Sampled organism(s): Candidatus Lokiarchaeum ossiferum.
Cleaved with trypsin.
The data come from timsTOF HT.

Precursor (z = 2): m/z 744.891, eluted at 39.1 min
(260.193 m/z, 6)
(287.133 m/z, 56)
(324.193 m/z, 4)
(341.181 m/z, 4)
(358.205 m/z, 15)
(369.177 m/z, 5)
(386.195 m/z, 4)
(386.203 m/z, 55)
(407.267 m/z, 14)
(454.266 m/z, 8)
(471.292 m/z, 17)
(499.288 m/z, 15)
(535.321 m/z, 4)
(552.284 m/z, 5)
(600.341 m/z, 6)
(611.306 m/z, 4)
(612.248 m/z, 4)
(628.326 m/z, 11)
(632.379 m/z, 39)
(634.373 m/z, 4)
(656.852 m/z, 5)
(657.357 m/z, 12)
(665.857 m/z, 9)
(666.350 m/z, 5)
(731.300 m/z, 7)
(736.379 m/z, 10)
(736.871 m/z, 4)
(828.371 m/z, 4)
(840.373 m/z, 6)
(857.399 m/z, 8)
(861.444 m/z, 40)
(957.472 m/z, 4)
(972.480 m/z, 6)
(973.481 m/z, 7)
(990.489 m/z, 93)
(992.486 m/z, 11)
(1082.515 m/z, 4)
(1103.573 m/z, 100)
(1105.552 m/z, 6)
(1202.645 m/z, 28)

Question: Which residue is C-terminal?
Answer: Lysine (K).

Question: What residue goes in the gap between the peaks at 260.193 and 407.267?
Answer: The interval measures 147.074 and matches phenylalanine (F), residue mass 147.068.

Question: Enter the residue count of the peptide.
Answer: A total of 13 residues.

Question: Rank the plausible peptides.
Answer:
- TGQVIEDNPQFLK	0.99

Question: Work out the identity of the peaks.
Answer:
1103.57,y9
990.49,y8
287.13,b3
386.20,b4
861.44,y7
632.38,y5
1202.65,y10
471.29,a5
499.29,b5
358.21,a4
407.27,y3
628.33,b6
736.38,parent-NH3++
665.86,y11++
857.40,b8
973.48,y8-NH3
972.48,y8-H2O
840.37,b8-NH3
260.19,y2
656.85,y11-H2O++
369.18,b4-NH3
552.28,y9++
611.31,b6-NH3
1082.52,b10
535.32,y4

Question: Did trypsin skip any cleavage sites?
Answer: None.

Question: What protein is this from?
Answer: Elongation factor 1-alpha (tuf, A0ABY6HQ50), residues 374 to 386.